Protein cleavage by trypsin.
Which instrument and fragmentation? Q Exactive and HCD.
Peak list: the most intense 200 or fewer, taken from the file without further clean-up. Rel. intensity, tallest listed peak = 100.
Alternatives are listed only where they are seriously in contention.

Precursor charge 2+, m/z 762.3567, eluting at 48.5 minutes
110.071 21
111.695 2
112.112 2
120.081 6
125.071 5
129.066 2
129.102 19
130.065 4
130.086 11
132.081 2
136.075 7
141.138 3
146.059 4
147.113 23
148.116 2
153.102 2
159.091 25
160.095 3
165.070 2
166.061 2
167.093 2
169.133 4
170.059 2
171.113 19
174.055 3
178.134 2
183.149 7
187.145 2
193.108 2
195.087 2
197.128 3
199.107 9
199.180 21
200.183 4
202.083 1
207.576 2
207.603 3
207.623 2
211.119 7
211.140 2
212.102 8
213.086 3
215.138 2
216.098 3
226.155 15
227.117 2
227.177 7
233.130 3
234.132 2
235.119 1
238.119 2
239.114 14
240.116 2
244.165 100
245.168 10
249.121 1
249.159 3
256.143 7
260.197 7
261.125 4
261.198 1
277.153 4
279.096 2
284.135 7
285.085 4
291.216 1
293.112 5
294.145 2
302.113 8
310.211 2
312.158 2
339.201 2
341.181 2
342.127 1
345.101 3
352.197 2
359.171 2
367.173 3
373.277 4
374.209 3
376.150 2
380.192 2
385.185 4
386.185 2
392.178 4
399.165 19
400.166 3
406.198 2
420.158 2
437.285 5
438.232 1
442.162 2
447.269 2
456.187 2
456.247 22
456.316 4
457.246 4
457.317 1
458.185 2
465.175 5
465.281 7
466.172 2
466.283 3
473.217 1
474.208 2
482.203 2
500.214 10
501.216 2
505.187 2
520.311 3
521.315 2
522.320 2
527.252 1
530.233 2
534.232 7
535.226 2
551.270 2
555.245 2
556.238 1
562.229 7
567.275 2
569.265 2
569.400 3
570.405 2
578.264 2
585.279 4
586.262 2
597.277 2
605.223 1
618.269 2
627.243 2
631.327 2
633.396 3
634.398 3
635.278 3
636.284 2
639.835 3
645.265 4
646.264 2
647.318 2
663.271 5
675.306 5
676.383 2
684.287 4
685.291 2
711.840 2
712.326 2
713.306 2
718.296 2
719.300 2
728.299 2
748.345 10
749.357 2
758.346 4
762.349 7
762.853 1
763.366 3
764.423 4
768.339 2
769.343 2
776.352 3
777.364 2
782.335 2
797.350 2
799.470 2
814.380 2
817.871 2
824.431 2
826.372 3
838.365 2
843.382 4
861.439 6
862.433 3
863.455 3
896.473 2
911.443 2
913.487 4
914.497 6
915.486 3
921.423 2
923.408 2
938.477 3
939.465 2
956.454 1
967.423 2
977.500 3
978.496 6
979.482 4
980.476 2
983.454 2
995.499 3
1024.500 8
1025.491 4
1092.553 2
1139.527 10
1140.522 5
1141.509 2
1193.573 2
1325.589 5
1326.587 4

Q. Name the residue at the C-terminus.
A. Lysine, i.e. K.

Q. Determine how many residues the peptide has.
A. The peptide is 12 residues long.

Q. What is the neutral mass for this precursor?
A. Taking the proton mass 1.00728 off the m/z and then multiplying by 2 gives 1522.699 Da.

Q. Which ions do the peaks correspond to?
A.
y1	147.113
y2	244.165
y4	456.247
y5	585.279
y6	748.345
y7	861.439
y8	1024.500
y9	1139.527
y10	1325.589
y11++	711.840
b2	199.107
b3	385.185
b4	500.214
b5	663.271
b6	776.352
y1-H2O	129.102
y1-NH3	130.086
y2-H2O	226.155
y3-H2O	341.181
y4-H2O	438.232
y5-H2O	567.275
b3-H2O	367.173
b4-H2O	482.203
b5-H2O	645.265
b6-H2O	758.346
b7-H2O	921.423
a2	171.113
a5	635.278
internal PD	213.086
internal YL-CO	249.159
internal YL	277.153
internal DY	279.096
internal YE	293.112
internal WD	302.113
internal EPD	342.127
internal DYL	392.178
internal PWD	399.165
internal LYE	406.198
internal WDY	465.175
internal DYLY	555.245
internal PWDY	562.229
internal WDYL	578.264
immonium Y	136.075
immonium W	159.091
y1 iso1	148.116
immonium W iso1	160.095
y2 iso1	245.168
b3 iso1	386.185
internal PWD iso1	400.166
b4 iso1	501.216
a5 iso1	636.284
b5-H2O iso1	646.264
y9 iso1	1140.522
y10 iso1	1326.587

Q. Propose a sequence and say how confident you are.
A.
#1 TPWDYLYEPDPK (confident)

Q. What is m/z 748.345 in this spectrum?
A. The peak at m/z 748.345 belongs to y6, i.e. the last 6 residues (YEPDPK), charge 1+.

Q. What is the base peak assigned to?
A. mz=244.165; ion=y2; description=the last 2 residues (PK), charge 1+

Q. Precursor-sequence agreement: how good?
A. Referenced to the computed m/z of 762.3563, the error is +0.5 ppm.

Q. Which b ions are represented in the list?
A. b2, b3, b4, b5 and b6.